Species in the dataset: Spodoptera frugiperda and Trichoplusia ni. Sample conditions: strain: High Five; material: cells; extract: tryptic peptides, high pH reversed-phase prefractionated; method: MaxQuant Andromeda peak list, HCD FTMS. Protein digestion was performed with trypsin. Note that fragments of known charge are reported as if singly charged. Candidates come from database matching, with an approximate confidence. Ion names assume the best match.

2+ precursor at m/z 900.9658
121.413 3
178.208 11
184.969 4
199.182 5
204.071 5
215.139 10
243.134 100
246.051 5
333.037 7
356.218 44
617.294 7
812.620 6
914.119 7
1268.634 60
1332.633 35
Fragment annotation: y10 (1332.633); b2 (243.134); b3 (356.218); y10-CH4SO (1268.634); a2 (215.139); int. PYDLQ (617.294)
Best match: IELLPYDLQFQM[Oxidation]FK (60%)